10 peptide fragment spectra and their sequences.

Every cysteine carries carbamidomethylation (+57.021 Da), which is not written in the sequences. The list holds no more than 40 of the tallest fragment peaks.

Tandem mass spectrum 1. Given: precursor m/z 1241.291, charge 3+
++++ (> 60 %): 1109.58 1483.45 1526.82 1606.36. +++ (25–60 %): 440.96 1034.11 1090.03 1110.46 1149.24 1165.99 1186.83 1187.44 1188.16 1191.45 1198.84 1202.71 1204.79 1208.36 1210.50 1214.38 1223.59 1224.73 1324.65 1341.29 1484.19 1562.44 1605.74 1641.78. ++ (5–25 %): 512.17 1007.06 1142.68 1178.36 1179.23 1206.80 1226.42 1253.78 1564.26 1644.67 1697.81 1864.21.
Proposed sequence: (ac)-ADVLASASPTSTVHETTSLSSEALTNPPLTEHIFR, 0.90
Calculated mass: 3720.8483 Da | Share of listed intensity explained: 42%
Peak identities: 1109.58 = y(9)+, 1223.59 = y(10)+, 1324.65 = y(11)+, 1483.45 = y(27)++, 1526.82 = y(28)++, 1562.44 = y(29)++, 1605.74 = y(30)++, 1641.78 = y(31)++, 1697.81 = y(32)++, 440.96 = b(4)+, 512.17 = b(5)+, 1644.67 = b(32)++, 1034.11 = b(21)-H2O++, 1110.46 = y(9)+ M+1, 1224.73 = y(10)+ M+1

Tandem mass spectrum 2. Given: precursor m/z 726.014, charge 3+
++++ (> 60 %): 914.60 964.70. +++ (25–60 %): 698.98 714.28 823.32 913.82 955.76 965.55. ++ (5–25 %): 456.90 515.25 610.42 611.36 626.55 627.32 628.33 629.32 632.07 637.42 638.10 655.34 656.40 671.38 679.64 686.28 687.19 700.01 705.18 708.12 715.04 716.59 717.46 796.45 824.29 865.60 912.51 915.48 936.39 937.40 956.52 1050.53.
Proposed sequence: TM(ox)TPFWSSDKDLLQSFEK, 0.90
Calculated mass: 2175.0194 Da | Share of listed intensity explained: 33%
Peak identities: 638.10 = y(5)+, 655.34 = y(11)++, 698.98 = y(12)++, 865.60 = y(14)++, 913.82 = y(15)++, 964.70 = y(16)++, 936.39 = b(8)-H2O+, 937.40 = b(8)-H2O+ M+1

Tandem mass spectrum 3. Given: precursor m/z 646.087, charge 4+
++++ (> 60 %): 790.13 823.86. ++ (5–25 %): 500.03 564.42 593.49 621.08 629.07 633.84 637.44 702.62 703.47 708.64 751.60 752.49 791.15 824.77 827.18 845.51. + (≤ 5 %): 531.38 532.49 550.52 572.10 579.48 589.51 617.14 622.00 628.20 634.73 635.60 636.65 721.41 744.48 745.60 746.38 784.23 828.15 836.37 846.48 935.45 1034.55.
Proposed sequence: ITDEGPHESLVYIETADRPGLLR, 0.90
Calculated mass: 2580.3184 Da | Share of listed intensity explained: 57%
Peak identities: 564.42 = y(10)++, 621.08 = y(11)++, 702.62 = y(12)++, 751.60 = y(20)+++, 790.13 = y(21)+++, 823.86 = y(22)+++

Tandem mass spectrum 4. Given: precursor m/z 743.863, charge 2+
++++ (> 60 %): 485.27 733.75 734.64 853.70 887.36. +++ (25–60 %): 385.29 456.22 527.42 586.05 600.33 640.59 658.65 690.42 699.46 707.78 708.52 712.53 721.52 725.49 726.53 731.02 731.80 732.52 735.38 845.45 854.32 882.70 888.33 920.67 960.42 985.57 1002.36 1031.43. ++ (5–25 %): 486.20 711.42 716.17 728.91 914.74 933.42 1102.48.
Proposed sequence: (ac)-GTLAAADNMDPLQK, 0.99
Calculated mass: 1485.7133 Da | Share of listed intensity explained: 38%
Peak identities: 485.27 = y(4)+, 600.33 = y(5)+, 845.45 = y(7)+, 960.42 = y(8)+, 1031.43 = y(9)+, 1102.48 = y(10)+, 385.29 = b(4)+, 456.22 = b(5)+, 887.36 = b(9)+, 1002.36 = b(10)+, 734.64 = precursor-H2O++, 486.20 = y(4)+ M+1, 888.33 = b(9)+ M+1

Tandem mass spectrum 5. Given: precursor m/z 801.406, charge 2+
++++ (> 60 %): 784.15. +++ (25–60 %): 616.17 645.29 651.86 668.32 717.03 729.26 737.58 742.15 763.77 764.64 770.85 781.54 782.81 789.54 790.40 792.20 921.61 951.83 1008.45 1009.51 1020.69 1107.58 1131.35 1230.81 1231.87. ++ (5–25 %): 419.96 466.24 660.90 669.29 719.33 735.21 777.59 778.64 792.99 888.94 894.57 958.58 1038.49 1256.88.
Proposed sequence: SPYFVNLIMAGFDK, 0.90
Calculated mass: 1600.7960 Da | Share of listed intensity explained: 21%
Peak identities: 466.24 = y(4)+, 668.32 = y(6)+, 781.54 = y(7)+, 894.57 = y(8)+, 1008.45 = y(9)+, 1107.58 = y(10)+, 792.20 = precursor-H2O++, 669.29 = y(6)+ M+1

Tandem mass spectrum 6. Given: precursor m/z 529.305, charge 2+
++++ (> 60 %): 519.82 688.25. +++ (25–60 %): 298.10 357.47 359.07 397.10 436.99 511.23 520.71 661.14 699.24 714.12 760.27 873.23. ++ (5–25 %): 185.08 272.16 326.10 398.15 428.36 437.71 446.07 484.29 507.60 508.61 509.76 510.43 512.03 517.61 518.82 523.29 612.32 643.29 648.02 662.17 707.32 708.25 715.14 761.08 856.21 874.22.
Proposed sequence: AILVQSSSPR, 0.99
Calculated mass: 1056.5928 Da | Share of listed intensity explained: 46%
Peak identities: 272.16 = y(2)+, 359.07 = y(3)+, 446.07 = y(4)+, 661.14 = y(6)+, 760.27 = y(7)+, 873.23 = y(8)+, 436.99 = y(8)++, 185.08 = b(2)+, 298.10 = b(3)+, 397.10 = b(4)+, 612.32 = b(6)+, 699.24 = b(7)+, 519.82 = precursor-H2O++, 398.15 = b(4)+ M+1, 662.17 = y(6)+ M+1, 761.08 = y(7)+ M+1, 874.22 = y(8)+ M+1

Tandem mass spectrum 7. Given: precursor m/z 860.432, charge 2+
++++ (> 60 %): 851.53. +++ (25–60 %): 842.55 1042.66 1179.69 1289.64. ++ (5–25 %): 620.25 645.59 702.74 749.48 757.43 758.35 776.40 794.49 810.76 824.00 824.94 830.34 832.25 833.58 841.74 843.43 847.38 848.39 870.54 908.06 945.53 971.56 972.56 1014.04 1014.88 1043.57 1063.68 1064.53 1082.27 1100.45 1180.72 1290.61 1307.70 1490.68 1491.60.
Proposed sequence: TQSNPESTVGVLTMAGK, 0.90
Calculated mass: 1718.8509 Da | Share of listed intensity explained: 44%
Peak identities: 620.25 = y(6)+, 776.40 = y(8)+, 1063.68 = y(11)+, 1289.64 = y(13)+, 645.59 = y(13)++, 702.74 = y(14)++, 1490.68 = y(15)+, 1100.45 = b(11)+, 851.53 = precursor-H2O++, 1064.53 = y(11)+ M+1, 1290.61 = y(13)+ M+1, 1491.60 = y(15)+ M+1

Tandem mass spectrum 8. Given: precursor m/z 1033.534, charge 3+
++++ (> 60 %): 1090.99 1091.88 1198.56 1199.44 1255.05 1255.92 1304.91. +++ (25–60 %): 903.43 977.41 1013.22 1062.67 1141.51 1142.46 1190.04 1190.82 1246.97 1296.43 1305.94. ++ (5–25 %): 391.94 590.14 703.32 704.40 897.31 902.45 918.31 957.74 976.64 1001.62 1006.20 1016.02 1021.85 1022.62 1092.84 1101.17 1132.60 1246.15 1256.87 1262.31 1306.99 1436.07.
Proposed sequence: VEYVVLNTGATM(ox)PLVGLGTGSDGSLPLHER, 0.90
Calculated mass: 3097.5754 Da | Share of listed intensity explained: 46%
Peak identities: 976.64 = y(19)++, 1062.67 = y(21)++, 1090.99 = y(22)++, 1141.51 = y(23)++, 1198.56 = y(24)++, 1255.05 = y(25)++, 1304.91 = y(26)++, 1436.07 = y(28)++, 391.94 = b(3)+, 590.14 = b(5)+, 703.32 = b(6)+, 918.31 = b(8)+, 1132.60 = y(23)-H2O++, 1246.15 = y(25)-H2O++, 903.43 = y(18)++ or y(27)+++, 957.74 = b(19)-H2O++ or y(28)+++

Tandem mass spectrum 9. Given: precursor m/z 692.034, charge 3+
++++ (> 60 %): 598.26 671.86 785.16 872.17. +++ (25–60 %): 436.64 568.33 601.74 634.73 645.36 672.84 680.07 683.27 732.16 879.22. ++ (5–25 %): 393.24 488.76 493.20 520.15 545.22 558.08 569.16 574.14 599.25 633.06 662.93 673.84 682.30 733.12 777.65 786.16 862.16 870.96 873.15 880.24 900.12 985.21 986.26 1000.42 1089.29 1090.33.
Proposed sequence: LYNEIVFPILSPNPDTNK, 0.90
Calculated mass: 2073.0783 Da | Share of listed intensity explained: 66%
Peak identities: 574.14 = y(5)+, 785.16 = y(7)+, 872.17 = y(8)+, 436.64 = y(8)++, 985.21 = y(9)+, 493.20 = y(9)++, 598.26 = y(11)++, 671.86 = y(12)++, 777.65 = y(14)++, 520.15 = b(4)+, 633.06 = b(5)+, 732.16 = b(6)+, 879.22 = b(7)+, 1089.29 = b(9)+, 545.22 = b(9)++, 601.74 = b(10)++, 645.36 = b(11)++, 733.12 = b(6)+ M+1, 786.16 = y(7)+ M+1, 873.15 = y(8)+ M+1, 880.24 = b(7)+ M+1, 1090.33 = b(9)+ M+1

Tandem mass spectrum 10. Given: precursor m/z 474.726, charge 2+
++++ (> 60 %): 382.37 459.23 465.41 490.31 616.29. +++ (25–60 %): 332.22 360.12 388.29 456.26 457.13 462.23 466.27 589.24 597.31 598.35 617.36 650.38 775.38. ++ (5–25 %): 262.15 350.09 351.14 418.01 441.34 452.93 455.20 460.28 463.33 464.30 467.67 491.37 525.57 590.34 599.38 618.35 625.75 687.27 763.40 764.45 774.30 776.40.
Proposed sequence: (ac)-MDAVDLSR, 0.99
Calculated mass: 947.4382 Da | Share of listed intensity explained: 42%
Peak identities: 262.15 = y(2)+, 490.31 = y(4)+, 589.24 = y(5)+, 775.38 = y(7)+, 388.29 = y(7)++, 360.12 = b(3)+, 459.23 = b(4)+, 687.27 = b(6)+, 774.30 = b(7)+, 465.41 = precursor-H2O++, 460.28 = b(4)+ M+1, 491.37 = y(4)+ M+1, 590.34 = y(5)+ M+1, 776.40 = y(7)+ M+1

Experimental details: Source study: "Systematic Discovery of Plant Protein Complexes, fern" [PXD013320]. Source species: Ceratopteris richardii. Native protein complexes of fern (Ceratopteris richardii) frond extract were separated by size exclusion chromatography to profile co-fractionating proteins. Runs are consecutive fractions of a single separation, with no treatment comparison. Digest: trypsin. Run on Orbitrap Fusion. Fragment tolerance: 0.5 m/z.